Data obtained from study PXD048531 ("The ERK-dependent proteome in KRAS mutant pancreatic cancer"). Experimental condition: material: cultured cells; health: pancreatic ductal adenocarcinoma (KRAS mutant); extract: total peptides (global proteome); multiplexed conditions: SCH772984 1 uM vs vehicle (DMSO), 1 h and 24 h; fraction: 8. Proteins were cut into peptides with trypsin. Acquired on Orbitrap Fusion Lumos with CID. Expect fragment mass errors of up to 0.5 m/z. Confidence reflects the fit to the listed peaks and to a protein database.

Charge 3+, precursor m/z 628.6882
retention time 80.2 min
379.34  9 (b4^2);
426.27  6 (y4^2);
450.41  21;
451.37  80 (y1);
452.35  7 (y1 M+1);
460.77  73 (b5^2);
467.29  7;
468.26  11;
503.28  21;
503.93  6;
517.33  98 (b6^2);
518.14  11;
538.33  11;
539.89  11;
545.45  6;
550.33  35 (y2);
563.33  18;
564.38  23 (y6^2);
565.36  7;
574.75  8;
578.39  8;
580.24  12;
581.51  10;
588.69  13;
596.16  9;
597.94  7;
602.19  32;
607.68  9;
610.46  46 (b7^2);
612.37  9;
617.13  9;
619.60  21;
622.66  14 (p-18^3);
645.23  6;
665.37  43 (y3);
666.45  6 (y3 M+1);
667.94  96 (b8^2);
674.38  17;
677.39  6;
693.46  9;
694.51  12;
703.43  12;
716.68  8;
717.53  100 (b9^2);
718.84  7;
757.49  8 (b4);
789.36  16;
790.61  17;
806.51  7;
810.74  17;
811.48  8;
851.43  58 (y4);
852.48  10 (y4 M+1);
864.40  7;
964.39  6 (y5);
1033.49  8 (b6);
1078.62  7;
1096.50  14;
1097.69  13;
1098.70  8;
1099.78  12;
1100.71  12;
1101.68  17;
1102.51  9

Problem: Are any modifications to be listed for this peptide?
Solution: Yes, it is modified: a TMTpro tag on the N-terminus and a TMTpro tag on K10.

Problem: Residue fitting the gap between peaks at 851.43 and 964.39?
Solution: The distance between the peaks is 112.96, which fits the residue mass of leucine or isoleucine (L/I), 113.08.

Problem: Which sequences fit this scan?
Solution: [TMTpro]-DHSIYIWDVK[TMTpro]
Conf.: very strong, 99%
Next best: none

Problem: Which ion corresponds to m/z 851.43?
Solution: Ion y4 is the peak at m/z 851.43: the last 4 residues (WDVK), charge 1+.

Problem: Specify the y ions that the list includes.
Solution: y1, y2, y3, y4, y5 and y6.